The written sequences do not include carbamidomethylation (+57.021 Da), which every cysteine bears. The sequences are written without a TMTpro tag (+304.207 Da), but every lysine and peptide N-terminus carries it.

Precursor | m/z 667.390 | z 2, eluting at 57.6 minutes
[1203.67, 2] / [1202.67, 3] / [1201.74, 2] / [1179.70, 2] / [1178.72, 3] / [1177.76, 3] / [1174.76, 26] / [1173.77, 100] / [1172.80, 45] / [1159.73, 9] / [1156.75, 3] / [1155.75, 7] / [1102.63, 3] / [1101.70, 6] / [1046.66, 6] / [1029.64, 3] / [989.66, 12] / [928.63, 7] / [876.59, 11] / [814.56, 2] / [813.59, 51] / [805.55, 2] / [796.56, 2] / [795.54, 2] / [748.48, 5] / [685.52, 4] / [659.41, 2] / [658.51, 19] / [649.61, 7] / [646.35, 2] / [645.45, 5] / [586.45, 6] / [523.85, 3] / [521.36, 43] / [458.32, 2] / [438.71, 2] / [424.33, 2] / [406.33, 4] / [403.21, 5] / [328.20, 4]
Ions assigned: 813.59 is y8; 521.36 is b2; 658.51 is p-H2O++; 989.66 is b7; 876.59 is b6; 1159.73 is b9; 928.63 is y9; 586.45 is y6; 1046.66 is b8; 748.48 is b4; 406.33 is b1; 685.52 is y7; 328.20 is y3-NH3; 1029.64 is b8-NH3; 805.55 is b5; 814.56 is y8 13C; 796.56 is y8-NH3; 795.54 is y8-H2O; 458.32 is y4
First choice: TDQVGAIGLR (prob. 99%)
Chemical formula: C51[13C]7H101N15[15N]2O18
Calculated mass: 1332.7686 Da
Share of listed intensity explained: 45%
Bond coverage: 9 of 9
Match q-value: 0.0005
Protein match: Uncharacterized protein (DEJ46_34175, A0A5P2B5C4)
Protein's organism: Streptomyces venezuelae
Measured neutral mass: 1332.765 Da
Stretches of unproven order: none

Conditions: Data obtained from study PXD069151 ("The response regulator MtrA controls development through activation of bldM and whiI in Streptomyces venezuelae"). Sample origin: Streptomyces venezuelae. The sample: strain: NRRL B-65442; material: mycelium from agar colonies; time: 5 days; mixed channels: wild type and mtrA deletion, each on MYM agar and R2YE agar; genome: NZ_CP018074.1. Proteins were cut into peptides with trypsin. Tandem mass spectra were obtained on Orbitrap Eclipse by means of CID fragmentation. The fragment scans are low resolution (about ±0.5 m/z).